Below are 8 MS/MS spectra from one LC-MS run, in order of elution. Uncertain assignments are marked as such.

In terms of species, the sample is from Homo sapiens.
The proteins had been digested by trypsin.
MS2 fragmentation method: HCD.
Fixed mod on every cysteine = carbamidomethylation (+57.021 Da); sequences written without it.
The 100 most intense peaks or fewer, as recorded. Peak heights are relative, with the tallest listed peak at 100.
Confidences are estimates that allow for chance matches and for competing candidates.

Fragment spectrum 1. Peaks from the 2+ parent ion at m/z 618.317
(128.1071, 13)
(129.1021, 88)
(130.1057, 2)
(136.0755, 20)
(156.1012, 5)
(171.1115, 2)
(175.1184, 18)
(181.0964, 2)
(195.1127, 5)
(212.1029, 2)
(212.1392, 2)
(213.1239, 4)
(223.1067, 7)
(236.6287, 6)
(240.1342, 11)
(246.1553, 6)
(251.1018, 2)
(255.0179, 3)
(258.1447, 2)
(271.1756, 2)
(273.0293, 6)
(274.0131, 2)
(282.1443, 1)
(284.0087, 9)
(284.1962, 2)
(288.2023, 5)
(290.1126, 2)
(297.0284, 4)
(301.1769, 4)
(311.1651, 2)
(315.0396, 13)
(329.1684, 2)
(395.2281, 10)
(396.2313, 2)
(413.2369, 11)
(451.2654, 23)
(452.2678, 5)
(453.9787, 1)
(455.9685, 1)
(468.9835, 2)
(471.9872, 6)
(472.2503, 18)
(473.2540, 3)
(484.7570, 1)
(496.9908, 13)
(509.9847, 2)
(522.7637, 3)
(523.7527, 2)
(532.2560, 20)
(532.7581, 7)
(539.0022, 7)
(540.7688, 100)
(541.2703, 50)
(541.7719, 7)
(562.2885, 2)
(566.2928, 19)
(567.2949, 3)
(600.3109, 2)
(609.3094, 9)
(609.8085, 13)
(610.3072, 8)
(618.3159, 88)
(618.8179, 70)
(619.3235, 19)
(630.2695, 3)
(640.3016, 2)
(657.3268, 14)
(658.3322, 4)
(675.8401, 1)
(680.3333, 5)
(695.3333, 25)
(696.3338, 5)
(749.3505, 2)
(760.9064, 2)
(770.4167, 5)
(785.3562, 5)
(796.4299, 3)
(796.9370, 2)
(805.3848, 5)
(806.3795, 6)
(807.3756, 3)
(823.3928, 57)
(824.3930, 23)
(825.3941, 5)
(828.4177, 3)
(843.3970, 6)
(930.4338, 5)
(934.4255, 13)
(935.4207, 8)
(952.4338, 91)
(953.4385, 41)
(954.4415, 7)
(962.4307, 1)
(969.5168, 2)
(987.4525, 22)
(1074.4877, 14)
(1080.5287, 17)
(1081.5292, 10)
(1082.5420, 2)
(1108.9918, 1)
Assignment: [+42.0106]-IKEQEDYIR [99%]
Peak labels:
| m/z | ion |
|---|---|
| 175.1184 | y1 |
| 288.2023 | y2 |
| 451.2654 | y3 |
| 566.2928 | y4 |
| 695.3333 | y5 |
| 823.3928 | y6 |
| 952.4338 | y7 |
| 1080.5287 | y8 |
| 540.7688 | y8++ |
| 156.1012 | b1 |
| 284.1962 | b2 |
| 413.2369 | b3 |
| 271.1756 | y2-NH3 |
| 805.3848 | y6-H2O |
| 934.4255 | y7-H2O |
| 532.2560 | y8-NH3++ |
| 395.2281 | b3-H2O |
| 128.1071 | a1 |
| 609.3094 | precursor-H2O++ |
| 618.3159 | precursor++ |
| 240.1342 | internal KE-H2O |
| 258.1447 | internal KE |
| 136.0755 | immonium Y |
| 396.2313 | b3-H2O isotope |
| 452.2678 | y3 isotope |
| 532.7581 | y8-NH3++ isotope |
| 541.2703 | y8++ isotope |
| 541.7719 | y8++ 2nd isotope |
| 567.2949 | y4 isotope |
| 609.8085 | precursor-H2O++ isotope |
| 610.3072 | precursor-H2O++ 2nd isotope |
| 618.8179 | precursor++ isotope |
| 619.3235 | precursor++ 2nd isotope |
| 696.3338 | y5 isotope |
| 824.3930 | y6 isotope |
| 825.3941 | y6 2nd isotope |
| 935.4207 | y7-H2O isotope |
| 953.4385 | y7 isotope |
| 954.4415 | y7 2nd isotope |
| 1081.5292 | y8 isotope |
| 1082.5420 | y8 2nd isotope |

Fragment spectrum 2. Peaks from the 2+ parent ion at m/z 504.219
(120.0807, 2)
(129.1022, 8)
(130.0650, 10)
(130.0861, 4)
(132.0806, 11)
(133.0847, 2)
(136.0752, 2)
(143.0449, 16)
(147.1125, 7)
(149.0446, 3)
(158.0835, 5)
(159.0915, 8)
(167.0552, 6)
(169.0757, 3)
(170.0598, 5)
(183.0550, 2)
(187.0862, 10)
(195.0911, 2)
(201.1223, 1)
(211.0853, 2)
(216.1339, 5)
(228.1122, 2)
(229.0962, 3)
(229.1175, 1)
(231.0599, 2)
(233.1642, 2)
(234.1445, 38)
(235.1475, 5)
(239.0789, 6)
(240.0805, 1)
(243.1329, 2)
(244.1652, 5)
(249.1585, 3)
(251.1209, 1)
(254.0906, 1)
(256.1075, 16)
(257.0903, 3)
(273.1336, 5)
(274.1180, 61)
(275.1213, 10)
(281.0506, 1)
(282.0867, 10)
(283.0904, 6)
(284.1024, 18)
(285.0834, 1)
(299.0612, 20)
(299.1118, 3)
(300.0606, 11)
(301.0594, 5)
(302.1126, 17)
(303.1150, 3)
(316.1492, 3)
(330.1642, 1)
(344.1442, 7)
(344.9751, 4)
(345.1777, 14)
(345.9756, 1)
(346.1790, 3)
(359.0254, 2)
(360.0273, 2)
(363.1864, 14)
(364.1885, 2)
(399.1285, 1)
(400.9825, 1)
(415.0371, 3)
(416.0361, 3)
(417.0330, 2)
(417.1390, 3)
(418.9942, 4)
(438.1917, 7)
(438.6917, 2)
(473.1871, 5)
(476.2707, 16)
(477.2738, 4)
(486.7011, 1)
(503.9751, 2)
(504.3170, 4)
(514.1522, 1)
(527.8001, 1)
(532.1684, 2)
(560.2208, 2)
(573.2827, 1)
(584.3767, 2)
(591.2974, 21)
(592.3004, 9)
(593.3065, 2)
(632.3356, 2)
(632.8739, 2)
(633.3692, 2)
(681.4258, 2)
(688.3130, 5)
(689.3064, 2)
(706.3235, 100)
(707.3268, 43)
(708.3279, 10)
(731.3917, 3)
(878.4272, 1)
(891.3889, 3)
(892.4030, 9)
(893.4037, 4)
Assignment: N[+0.9840]WDDIESK [99%]
Peak labels:
| m/z | ion |
|---|---|
| 147.1125 | y1 |
| 234.1445 | y2 |
| 363.1864 | y3 |
| 476.2707 | y4 |
| 591.2974 | y5 |
| 706.3235 | y6 |
| 892.4030 | y7 |
| 302.1126 | b2 |
| 417.1390 | b3 |
| 532.1684 | b4 |
| 129.1022 | y1-H2O |
| 130.0861 | y1-NH3 |
| 216.1339 | y2-H2O |
| 345.1777 | y3-H2O |
| 573.2827 | y5-H2O |
| 688.3130 | y6-H2O |
| 438.1917 | y7-NH3++ |
| 284.1024 | b2-H2O |
| 285.0834 | b2-NH3 |
| 399.1285 | b3-H2O |
| 514.1522 | b4-H2O |
| 274.1180 | a2 |
| 201.1223 | internal DI-CO |
| 229.1175 | internal DI |
| 231.0599 | internal DD |
| 243.1329 | internal IE |
| 330.1642 | internal IES |
| 344.1442 | internal DDI |
| 473.1871 | internal DDIE |
| 159.0915 | immonium W |
| 235.1475 | y2 isotope |
| 275.1213 | a2 isotope |
| 303.1150 | b2 isotope |
| 346.1790 | y3-H2O isotope |
| 364.1885 | y3 isotope |
| 438.6917 | y7-NH3++ isotope |
| 477.2738 | y4 isotope |
| 592.3004 | y5 isotope |
| 593.3065 | y5 2nd isotope |
| 707.3268 | y6 isotope |
| 708.3279 | y6 2nd isotope |
| 893.4037 | y7 isotope |

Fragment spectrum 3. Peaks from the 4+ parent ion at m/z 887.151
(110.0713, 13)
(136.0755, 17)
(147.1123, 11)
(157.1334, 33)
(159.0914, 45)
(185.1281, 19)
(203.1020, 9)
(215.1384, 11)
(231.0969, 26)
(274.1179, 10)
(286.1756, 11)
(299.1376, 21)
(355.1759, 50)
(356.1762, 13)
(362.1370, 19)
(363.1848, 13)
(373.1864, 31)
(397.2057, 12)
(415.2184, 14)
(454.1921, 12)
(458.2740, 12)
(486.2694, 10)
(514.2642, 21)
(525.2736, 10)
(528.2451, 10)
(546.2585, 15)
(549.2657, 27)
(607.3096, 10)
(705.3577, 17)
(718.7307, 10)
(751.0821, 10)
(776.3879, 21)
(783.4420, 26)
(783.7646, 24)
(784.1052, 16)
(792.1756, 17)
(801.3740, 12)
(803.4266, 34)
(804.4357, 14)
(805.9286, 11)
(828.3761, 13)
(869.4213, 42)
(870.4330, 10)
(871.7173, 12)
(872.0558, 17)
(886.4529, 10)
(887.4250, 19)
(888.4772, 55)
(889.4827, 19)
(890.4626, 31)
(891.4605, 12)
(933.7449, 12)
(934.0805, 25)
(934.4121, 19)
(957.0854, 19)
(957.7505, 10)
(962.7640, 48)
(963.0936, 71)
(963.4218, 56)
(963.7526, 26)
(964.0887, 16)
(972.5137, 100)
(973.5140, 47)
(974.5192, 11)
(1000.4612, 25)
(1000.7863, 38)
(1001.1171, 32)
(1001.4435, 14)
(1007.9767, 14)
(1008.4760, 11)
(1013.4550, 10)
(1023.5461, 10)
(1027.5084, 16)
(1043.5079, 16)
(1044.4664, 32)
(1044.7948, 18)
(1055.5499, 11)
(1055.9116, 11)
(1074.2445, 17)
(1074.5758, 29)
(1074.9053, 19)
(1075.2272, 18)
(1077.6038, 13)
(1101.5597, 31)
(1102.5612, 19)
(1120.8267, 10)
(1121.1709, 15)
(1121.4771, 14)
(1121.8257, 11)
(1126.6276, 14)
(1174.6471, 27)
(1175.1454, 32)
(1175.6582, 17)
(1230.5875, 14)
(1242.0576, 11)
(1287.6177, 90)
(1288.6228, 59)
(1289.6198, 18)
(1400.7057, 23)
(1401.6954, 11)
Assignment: AITEMISWMNNVEHQTSDEDSVHSPSSASQVK via the M+1 peak [70%]; or AITEMISWMN[+0.9840]NVEHQTSDEDSVHSPSSASQVK [10%]; or AITEMISWMNN[+0.9840]VEHQTSDEDSVHSPSSASQVK [5%]
Peak labels (best match):
| m/z | ion |
|---|---|
| 147.1123 | y1 |
| 803.4266 | y8 |
| 890.4626 | y9 |
| 1027.5084 | y10 |
| 514.2642 | y10++ |
| 607.3096 | y12++ |
| 1013.4550 | y19++ |
| 871.7173 | y24+++ |
| 933.7449 | y25+++ |
| 962.7640 | y26+++ |
| 1000.4612 | y27+++ |
| 1120.8267 | y30+++ |
| 185.1281 | b2 |
| 286.1756 | b3 |
| 415.2184 | b4 |
| 546.2585 | b5 |
| 1044.4664 | b18++ |
| 397.2057 | b4-H2O |
| 528.2451 | b5-H2O |
| 157.1334 | a2 |
| 362.1370 | internal TEM |
| 110.0713 | immonium H |
| 159.0914 | immonium W |
| 804.4357 | y8 isotope |
| 872.0558 | y24+++ isotope |
| 891.4605 | y9 isotope |
| 934.0805 | y25+++ isotope |
| 934.4121 | y25+++ 2nd isotope |
| 963.0936 | y26+++ isotope |
| 963.4218 | y26+++ 2nd isotope |
| 963.7526 | y26+++ 3rd isotope |
| 1121.1709 | y30+++ isotope |

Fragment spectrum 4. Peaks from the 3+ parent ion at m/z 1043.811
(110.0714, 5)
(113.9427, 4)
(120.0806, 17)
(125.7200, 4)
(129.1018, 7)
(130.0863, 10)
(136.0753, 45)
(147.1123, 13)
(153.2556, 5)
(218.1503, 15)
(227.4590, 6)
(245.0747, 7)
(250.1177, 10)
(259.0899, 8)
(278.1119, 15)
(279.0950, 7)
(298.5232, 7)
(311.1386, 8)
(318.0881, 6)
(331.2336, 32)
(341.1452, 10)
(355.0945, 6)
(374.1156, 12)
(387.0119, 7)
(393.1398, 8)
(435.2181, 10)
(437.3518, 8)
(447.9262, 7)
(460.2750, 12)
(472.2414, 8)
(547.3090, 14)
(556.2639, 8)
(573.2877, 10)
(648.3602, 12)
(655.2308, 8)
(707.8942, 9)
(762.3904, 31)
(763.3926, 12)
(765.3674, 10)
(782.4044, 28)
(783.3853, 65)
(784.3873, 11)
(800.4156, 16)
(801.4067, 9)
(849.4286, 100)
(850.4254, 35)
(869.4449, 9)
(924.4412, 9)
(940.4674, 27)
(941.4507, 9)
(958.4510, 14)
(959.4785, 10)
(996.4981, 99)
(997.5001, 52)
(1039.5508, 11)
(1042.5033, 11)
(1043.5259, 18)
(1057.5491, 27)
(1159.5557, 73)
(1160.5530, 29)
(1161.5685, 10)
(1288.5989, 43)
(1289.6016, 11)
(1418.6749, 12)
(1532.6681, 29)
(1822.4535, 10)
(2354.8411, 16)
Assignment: QETLTNISAVNYDFDEEYFSNTSELAK via the M+1 peak [90%]
Peak labels:
| m/z | ion |
|---|---|
| 147.1123 | y1 |
| 218.1503 | y2 |
| 331.2336 | y3 |
| 460.2750 | y4 |
| 547.3090 | y5 |
| 648.3602 | y6 |
| 762.3904 | y7 |
| 849.4286 | y8 |
| 996.4981 | y9 |
| 1159.5557 | y10 |
| 1288.5989 | y11 |
| 1532.6681 | y13 |
| 472.2414 | b4 |
| 573.2877 | b5 |
| 800.4156 | b7 |
| 1057.5491 | b10 |
| 129.1018 | y1-H2O |
| 130.0863 | y1-NH3 |
| 341.1452 | b3-H2O |
| 556.2639 | b5-NH3 |
| 782.4044 | b7-H2O |
| 783.3853 | b7-NH3 |
| 869.4449 | b8-H2O |
| 940.4674 | b9-H2O |
| 941.4507 | b9-NH3 |
| 1039.5508 | b10-H2O |
| 245.0747 | internal DE |
| 250.1177 | internal NY-CO |
| 259.0899 | internal EE |
| 278.1119 | internal NY |
| 279.0950 | internal YD |
| 311.1386 | internal YF |
| 374.1156 | internal DEE |
| 393.1398 | internal NYD |
| 120.0806 | immonium F |
| 136.0753 | immonium Y |
| 763.3926 | y7 isotope |
| 784.3873 | b7-NH3 isotope |
| 850.4254 | y8 isotope |
| 997.5001 | y9 isotope |
| 1160.5530 | y10 isotope |
| 1289.6016 | y11 isotope |

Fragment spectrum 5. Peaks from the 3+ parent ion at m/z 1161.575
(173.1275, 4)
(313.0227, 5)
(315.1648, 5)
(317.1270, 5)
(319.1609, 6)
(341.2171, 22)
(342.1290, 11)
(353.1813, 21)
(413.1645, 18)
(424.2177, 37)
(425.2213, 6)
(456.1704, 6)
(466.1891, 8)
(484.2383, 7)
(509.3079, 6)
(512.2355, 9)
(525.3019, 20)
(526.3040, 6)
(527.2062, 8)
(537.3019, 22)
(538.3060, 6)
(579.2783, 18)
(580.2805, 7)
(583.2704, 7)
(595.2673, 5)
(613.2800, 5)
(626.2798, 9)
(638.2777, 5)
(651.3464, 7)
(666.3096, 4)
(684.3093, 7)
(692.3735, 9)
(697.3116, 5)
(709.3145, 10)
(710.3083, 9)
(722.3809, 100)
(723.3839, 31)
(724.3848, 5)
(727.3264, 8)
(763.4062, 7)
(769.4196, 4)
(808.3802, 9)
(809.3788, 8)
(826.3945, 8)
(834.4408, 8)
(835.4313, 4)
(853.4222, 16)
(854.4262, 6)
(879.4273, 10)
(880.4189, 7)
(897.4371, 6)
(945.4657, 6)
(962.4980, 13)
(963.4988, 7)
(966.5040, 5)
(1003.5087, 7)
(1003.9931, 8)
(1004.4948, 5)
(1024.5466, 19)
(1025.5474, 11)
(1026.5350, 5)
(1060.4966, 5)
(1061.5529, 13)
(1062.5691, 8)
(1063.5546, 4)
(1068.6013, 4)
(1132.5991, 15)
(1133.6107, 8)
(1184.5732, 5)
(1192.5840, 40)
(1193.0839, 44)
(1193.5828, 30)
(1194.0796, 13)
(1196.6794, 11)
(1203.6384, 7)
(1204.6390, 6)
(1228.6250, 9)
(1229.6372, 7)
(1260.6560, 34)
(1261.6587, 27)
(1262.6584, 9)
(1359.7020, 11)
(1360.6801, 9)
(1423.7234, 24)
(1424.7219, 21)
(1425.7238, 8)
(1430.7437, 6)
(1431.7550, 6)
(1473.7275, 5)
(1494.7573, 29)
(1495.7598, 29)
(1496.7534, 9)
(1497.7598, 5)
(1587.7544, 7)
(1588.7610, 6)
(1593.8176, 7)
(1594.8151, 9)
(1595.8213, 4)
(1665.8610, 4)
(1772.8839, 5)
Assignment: Q[+0.9840]LQAINAMIDPDGTLEALNNMGFPSAMLPSPPK [60%]; or QLQAINAMIDPDGTLEALNNMGFPSAMLPSPPK via the M+1 peak [30%]
Peak labels (best match):
| m/z | ion |
|---|---|
| 341.2171 | y3 |
| 525.3019 | y5 |
| 769.4196 | y7 |
| 1024.5466 | y10 |
| 1228.6250 | y12 |
| 1359.7020 | y13 |
| 1473.7275 | y14 |
| 1587.7544 | y15 |
| 1192.5840 | y23++ |
| 353.1813 | b3-H2O |
| 424.2177 | b4-H2O |
| 537.3019 | b5-H2O |
| 651.3464 | b6-H2O |
| 722.3809 | b7-H2O |
| 853.4222 | b8-H2O |
| 966.5040 | b9-H2O |
| 317.1270 | internal NAM |
| 484.2383 | internal PDGTL |
| 613.2800 | internal PDGTLE |
| 425.2213 | b4-H2O isotope |
| 526.3040 | y5 isotope |
| 538.3060 | b5-H2O isotope |
| 723.3839 | b7-H2O isotope |
| 724.3848 | b7-H2O 2nd isotope |
| 854.4262 | b8-H2O isotope |
| 1025.5474 | y10 isotope |
| 1193.0839 | y23++ isotope |
| 1193.5828 | y23++ 2nd isotope |
| 1194.0796 | y23++ 3rd isotope |
| 1229.6372 | y12 isotope |
| 1588.7610 | y15 isotope |

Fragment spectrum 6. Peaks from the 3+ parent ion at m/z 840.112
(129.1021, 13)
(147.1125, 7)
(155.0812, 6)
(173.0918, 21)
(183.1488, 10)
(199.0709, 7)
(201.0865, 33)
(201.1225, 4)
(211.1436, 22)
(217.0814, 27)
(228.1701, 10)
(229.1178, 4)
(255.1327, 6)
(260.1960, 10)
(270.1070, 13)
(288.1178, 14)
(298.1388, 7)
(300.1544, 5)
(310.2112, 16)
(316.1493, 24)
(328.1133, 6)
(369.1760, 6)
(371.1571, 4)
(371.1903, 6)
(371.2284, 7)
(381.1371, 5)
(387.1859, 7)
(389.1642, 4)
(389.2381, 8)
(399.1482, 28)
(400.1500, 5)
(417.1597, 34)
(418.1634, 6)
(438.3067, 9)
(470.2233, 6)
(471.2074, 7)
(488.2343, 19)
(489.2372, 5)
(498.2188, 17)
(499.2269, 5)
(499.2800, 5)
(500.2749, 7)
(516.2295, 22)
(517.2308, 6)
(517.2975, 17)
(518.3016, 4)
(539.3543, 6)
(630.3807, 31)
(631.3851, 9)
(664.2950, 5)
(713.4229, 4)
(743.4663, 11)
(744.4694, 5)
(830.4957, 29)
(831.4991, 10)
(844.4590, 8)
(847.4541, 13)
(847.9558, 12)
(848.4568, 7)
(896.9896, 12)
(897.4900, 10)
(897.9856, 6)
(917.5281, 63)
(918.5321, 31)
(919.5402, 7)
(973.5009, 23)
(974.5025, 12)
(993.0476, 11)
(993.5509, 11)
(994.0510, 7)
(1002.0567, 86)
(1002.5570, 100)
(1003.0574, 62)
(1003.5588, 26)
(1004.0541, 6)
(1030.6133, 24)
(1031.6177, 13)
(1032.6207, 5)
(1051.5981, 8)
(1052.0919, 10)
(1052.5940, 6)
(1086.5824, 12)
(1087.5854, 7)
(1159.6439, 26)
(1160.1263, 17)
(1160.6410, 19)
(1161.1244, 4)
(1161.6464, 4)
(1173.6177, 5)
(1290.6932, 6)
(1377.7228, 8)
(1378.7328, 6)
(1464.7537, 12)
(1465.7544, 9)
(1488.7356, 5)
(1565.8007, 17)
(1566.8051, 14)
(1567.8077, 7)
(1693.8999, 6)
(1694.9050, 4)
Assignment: AESEVPIVKTSSMEISSILQELK [99%]
Peak labels:
| m/z | ion |
|---|---|
| 147.1125 | y1 |
| 260.1960 | y2 |
| 389.2381 | y3 |
| 517.2975 | y4 |
| 630.3807 | y5 |
| 743.4663 | y6 |
| 830.4957 | y7 |
| 917.5281 | y8 |
| 1030.6133 | y9 |
| 1159.6439 | y10 |
| 1290.6932 | y11 |
| 1377.7228 | y12 |
| 1464.7537 | y13 |
| 1565.8007 | y14 |
| 1693.8999 | y15 |
| 847.4541 | y15++ |
| 896.9896 | y16++ |
| 1002.0567 | y18++ |
| 1051.5981 | y19++ |
| 201.0865 | b2 |
| 288.1178 | b3 |
| 417.1597 | b4 |
| 516.2295 | b5 |
| 129.1021 | y1-H2O |
| 371.2284 | y3-H2O |
| 500.2749 | y4-NH3 |
| 993.0476 | y18-H2O++ |
| 270.1070 | b3-H2O |
| 399.1482 | b4-H2O |
| 498.2188 | b5-H2O |
| 173.0918 | a2 |
| 389.1642 | a4 |
| 488.2343 | a5 |
| 183.1488 | internal PI-CO |
| 199.0709 | internal ES-H2O |
| 201.1225 | internal IS |
| 211.1436 | internal PI |
| 217.0814 | internal ES |
| 228.1701 | internal VK |
| 229.1178 | internal EV |
| 298.1388 | internal SEV-H2O |
| 310.2112 | internal VPI |
| 316.1493 | internal SEV |
| 371.1903 | internal LQE |
| 438.3067 | internal PIVK |
| 539.3543 | internal PIVKT |
| 400.1500 | b4-H2O isotope |
| 418.1634 | b4 isotope |
| 489.2372 | a5 isotope |
| 499.2269 | b5-H2O isotope |
| 517.2308 | b5 isotope |
| 518.3016 | y4 isotope |
| 631.3851 | y5 isotope |
| 744.4694 | y6 isotope |
| 831.4991 | y7 isotope |
| 847.9558 | y15++ isotope |
| 848.4568 | y15++ 2nd isotope |
| 897.4900 | y16++ isotope |
| 897.9856 | y16++ 2nd isotope |
| 918.5321 | y8 isotope |
| 919.5402 | y8 2nd isotope |
| 993.5509 | y18-H2O++ isotope |
| 994.0510 | y18-H2O++ 2nd isotope |
| 1002.5570 | y18++ isotope |
| 1003.0574 | y18++ 2nd isotope |
| 1003.5588 | y18++ 3rd isotope |
| 1031.6177 | y9 isotope |
| 1032.6207 | y9 2nd isotope |
| 1052.0919 | y19++ isotope |
| 1052.5940 | y19++ 2nd isotope |
| 1160.6410 | y10 isotope |
| 1161.6464 | y10 2nd isotope |
| 1378.7328 | y12 isotope |
| 1465.7544 | y13 isotope |
| 1566.8051 | y14 isotope |
| 1567.8077 | y14 2nd isotope |
| 1694.9050 | y15 isotope |

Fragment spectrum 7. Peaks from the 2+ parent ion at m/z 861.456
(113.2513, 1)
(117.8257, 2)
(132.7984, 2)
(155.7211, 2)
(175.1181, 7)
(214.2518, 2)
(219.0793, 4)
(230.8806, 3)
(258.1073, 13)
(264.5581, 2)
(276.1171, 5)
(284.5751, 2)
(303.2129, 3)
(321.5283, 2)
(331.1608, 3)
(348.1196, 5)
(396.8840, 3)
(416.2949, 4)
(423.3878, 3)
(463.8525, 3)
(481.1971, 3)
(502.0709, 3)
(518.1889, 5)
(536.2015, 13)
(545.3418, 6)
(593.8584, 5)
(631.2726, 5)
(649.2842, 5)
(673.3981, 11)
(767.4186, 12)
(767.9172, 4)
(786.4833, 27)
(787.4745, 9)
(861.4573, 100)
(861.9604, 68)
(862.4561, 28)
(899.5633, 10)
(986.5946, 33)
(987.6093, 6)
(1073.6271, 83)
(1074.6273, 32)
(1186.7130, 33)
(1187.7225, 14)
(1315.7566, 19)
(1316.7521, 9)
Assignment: TSSMEISSILQELKR [99%]
Peak labels:
| m/z | ion |
|---|---|
| 175.1181 | y1 |
| 303.2129 | y2 |
| 416.2949 | y3 |
| 545.3418 | y4 |
| 673.3981 | y5 |
| 786.4833 | y6 |
| 899.5633 | y7 |
| 986.5946 | y8 |
| 1073.6271 | y9 |
| 1186.7130 | y10 |
| 593.8584 | y10++ |
| 1315.7566 | y11 |
| 767.4186 | y13++ |
| 276.1171 | b3 |
| 536.2015 | b5 |
| 649.2842 | b6 |
| 258.1073 | b3-H2O |
| 518.1889 | b5-H2O |
| 631.2726 | b6-H2O |
| 861.4573 | precursor++ |
| 219.0793 | internal SM |
| 348.1196 | internal SME |
| 767.9172 | y13++ isotope |
| 861.9604 | precursor++ isotope |
| 862.4561 | precursor++ 2nd isotope |
| 1074.6273 | y9 isotope |
| 1187.7225 | y10 isotope |
| 1316.7521 | y11 isotope |

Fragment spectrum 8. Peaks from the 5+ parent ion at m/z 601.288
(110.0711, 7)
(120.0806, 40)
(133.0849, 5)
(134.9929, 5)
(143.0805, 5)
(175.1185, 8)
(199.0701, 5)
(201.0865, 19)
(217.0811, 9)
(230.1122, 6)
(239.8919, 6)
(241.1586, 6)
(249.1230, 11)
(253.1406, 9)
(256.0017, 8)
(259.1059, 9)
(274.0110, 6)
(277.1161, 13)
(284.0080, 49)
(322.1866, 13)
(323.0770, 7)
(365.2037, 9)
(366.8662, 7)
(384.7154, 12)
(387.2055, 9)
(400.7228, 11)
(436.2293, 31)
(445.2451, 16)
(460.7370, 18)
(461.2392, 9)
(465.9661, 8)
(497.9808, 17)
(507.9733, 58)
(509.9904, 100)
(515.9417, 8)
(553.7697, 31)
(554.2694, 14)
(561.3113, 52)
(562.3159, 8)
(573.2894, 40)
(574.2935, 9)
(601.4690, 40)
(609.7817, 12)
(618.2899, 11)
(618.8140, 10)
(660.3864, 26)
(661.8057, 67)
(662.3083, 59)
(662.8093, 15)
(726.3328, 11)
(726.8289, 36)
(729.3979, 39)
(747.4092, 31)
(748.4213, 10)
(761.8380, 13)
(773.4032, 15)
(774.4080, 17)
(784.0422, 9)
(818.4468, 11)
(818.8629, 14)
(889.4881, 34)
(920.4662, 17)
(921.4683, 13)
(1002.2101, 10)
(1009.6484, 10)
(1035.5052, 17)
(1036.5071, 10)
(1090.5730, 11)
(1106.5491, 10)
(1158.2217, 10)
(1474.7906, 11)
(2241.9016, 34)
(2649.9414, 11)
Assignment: ALHPAAVSAAAEFENAESEADFSIHFNR via the M+1 peak [90%]
Peak labels:
| m/z | ion |
|---|---|
| 175.1185 | y1 |
| 436.2293 | y3 |
| 573.2894 | y4 |
| 773.4032 | y6 |
| 387.2055 | y6++ |
| 920.4662 | y7 |
| 460.7370 | y7++ |
| 1035.5052 | y8 |
| 1106.5491 | y9 |
| 553.7697 | y9++ |
| 618.2899 | y10++ |
| 661.8057 | y11++ |
| 726.3328 | y12++ |
| 761.8380 | y13++ |
| 818.8629 | y14++ |
| 322.1866 | b3 |
| 561.3113 | b6 |
| 660.3864 | b7 |
| 747.4092 | b8 |
| 818.4468 | b9 |
| 889.4881 | b10 |
| 445.2451 | b10++ |
| 618.8140 | b13++ |
| 609.7817 | y10-NH3++ |
| 729.3979 | b8-H2O |
| 365.2037 | b8-H2O++ |
| 400.7228 | b9-H2O++ |
| 143.0805 | internal AA |
| 199.0701 | internal ES-H2O |
| 201.0865 | internal AE |
| 217.0811 | internal ES |
| 230.1122 | internal SAA |
| 249.1230 | internal EF-CO |
| 259.1059 | internal EF-H2O |
| 277.1161 | internal EF |
| 110.0711 | immonium H |
| 120.0806 | immonium F |
| 461.2392 | y7++ isotope |
| 554.2694 | y9++ isotope |
| 562.3159 | b6 isotope |
| 574.2935 | y4 isotope |
| 662.3083 | y11++ isotope |
| 662.8093 | y11++ 2nd isotope |
| 726.8289 | y12++ isotope |
| 774.4080 | y6 isotope |
| 921.4683 | y7 isotope |
| 1036.5071 | y8 isotope |